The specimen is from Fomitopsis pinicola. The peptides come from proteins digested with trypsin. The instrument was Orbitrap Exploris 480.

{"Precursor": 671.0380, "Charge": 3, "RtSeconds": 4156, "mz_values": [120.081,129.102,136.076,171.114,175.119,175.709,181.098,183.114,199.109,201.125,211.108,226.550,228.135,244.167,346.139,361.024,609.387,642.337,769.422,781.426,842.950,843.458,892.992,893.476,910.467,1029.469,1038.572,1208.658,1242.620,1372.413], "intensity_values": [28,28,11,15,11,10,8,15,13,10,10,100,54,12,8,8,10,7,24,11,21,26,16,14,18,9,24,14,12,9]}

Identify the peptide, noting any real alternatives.
  LNVFSELGIKEGDAHIIR, 0.99

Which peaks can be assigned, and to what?
imm F (120.081), internal-LG (171.114), y1 (175.119), b2-NH3 (211.108), b2 (228.135), y5 (609.387), y14^2 (769.422), y7 (781.426), y15^2 (842.950), y15^2 iso1 (843.458), y8 (910.467), y9 (1038.572), y11 (1208.658)

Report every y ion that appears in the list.
y1, y5, y7, y8, y9, y11, y14 and y15.